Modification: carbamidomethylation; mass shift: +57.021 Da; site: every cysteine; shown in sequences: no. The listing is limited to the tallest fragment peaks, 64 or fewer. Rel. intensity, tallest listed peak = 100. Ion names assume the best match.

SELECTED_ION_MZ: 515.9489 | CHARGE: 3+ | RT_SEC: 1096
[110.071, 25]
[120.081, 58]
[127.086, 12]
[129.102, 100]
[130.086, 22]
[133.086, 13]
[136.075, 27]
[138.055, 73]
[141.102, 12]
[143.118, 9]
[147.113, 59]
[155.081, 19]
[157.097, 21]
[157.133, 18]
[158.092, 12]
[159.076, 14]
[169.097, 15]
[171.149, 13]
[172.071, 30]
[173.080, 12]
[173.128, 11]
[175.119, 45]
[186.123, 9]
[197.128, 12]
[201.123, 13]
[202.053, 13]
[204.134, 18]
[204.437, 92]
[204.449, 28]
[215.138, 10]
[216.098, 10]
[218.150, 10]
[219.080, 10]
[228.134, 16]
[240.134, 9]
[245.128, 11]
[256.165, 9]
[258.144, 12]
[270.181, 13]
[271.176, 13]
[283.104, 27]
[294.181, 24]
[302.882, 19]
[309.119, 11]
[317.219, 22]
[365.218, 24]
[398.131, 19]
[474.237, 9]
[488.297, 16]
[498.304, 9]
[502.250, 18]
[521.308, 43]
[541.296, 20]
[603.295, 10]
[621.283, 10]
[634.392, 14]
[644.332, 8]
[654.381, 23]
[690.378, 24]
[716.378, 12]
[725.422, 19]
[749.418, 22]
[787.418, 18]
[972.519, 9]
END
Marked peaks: -
Ranking: unassigned

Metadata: The sample originates from Mus musculus. Sample details: genotype: wild type; treatment: IgG control pull-down. Cleaved with trypsin. Precursors were fragmented using HCD; instrument: Q Exactive.